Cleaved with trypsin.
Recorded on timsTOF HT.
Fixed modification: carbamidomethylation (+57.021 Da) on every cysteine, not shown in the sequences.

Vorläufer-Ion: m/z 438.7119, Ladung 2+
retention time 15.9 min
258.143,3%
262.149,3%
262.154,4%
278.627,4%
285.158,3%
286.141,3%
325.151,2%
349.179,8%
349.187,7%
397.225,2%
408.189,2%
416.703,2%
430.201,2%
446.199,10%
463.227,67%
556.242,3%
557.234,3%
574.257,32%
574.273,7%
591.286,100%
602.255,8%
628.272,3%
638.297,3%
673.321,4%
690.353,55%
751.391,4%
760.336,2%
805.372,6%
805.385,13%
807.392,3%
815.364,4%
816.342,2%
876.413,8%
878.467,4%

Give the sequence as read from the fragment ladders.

The precursor ion (m/z 438.7119, charge 2+) has a neutral mass of 875.409 Da.

y ladder from the C-terminus, baseline water + proton = 19.018:
y2 262.149: +243.131 = a gap, perhaps D + K, or R + S
y3 349.187: +87.038 = S
y4 463.227: +114.040 = N
y5 591.286: +128.059 = Q
y6 690.353: +99.067 = V
y7 805.385: +115.032 = D
Last y ion to whole peptide (MH+): 71.03 = A

Sequence with mass gaps: ADVQNS{243.131}.

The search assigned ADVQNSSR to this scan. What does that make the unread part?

SR weighs 243.133, for the gap of 243.131.
The whole peptide comes to 875.410 Da, against 875.409 measured.

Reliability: almost certain
Peak labels:
262.149,y2
349.187,y3
463.227,y4
591.286,y5
690.353,y6
805.385,y7
286.141,b3
446.199,y4-NH3
574.257,y5-NH3
673.321,y6-NH3
258.143,a3
430.201,prec-NH3 2+
876.413,prec